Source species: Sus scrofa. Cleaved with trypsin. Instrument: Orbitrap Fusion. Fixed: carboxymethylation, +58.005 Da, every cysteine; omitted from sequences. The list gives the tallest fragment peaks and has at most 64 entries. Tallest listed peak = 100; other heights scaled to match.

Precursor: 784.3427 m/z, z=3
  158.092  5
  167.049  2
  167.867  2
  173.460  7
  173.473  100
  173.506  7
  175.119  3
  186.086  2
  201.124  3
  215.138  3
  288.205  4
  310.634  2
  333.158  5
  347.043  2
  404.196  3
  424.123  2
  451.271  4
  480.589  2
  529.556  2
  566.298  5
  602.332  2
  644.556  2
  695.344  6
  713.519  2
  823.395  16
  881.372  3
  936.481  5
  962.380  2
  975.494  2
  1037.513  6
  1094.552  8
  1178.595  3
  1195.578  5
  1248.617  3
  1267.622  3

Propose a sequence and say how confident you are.
#1 NAFACFDEEATGTIQEDYLR (prob. 0.99)

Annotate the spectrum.
158.09 -> a2; 175.12 -> y1; 186.09 -> b2; 288.21 -> y2; 333.16 -> b3; 404.20 -> b4; 451.27 -> y3; 566.30 -> y4; 695.34 -> y5; 823.40 -> y6; 936.48 -> y7; 1037.51 -> y8; 1094.55 -> y9; 1195.58 -> y10; 1248.62 -> y11-H2O